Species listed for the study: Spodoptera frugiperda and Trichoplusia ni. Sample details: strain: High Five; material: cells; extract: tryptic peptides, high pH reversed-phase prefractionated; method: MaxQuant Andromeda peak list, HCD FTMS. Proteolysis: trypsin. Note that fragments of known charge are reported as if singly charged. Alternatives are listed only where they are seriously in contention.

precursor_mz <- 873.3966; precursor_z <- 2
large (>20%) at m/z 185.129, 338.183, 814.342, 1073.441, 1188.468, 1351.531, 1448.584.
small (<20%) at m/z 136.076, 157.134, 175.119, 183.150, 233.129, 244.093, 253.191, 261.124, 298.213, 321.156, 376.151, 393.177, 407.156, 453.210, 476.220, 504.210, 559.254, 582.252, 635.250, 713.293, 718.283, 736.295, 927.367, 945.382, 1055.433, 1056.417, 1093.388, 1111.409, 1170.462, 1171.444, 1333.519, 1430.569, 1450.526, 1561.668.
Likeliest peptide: ALLPYDQMTMEDYR (prob. 99%)
Elemental formula: C76H116N18O25S2
Calculated mass: 1744.7800 Da
Explained intensity: 96%
Cleavages seen: 12 of 13
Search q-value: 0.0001
Organism: Trichoplusia ni
Order not fixed by the main ion series: A1-L2
Marked peaks: y(11) (1448.584), y(9) (1188.468), y(2) (338.183), y(10) (1351.531), y(8) (1073.441), b(2) (185.129), y(6) (814.342), y(7) (945.382), internal PY-CO (233.129), a(2) (157.134), internal PYD (376.151), y(8)-NH3 (1056.417), internal PYDQ (504.210), y(11)-H2O (1430.569), y(5) (713.293), y(12) (1561.668), internal PY (261.124), y(4) (582.252), y(3) (453.210), internal PYDQM (635.250), y(1) (175.119), y(9)-NH3 (1171.444), immonium Y (136.076), y(10)-H2O (1333.519), b(3) (298.213), y(8)-H2O (1055.433), internal PYDQMT (736.295), y(2)-NH3 (321.156), internal YDQ (407.156), internal DQ (244.093), y(9)-H2O (1170.462), y(7)-H2O (927.367)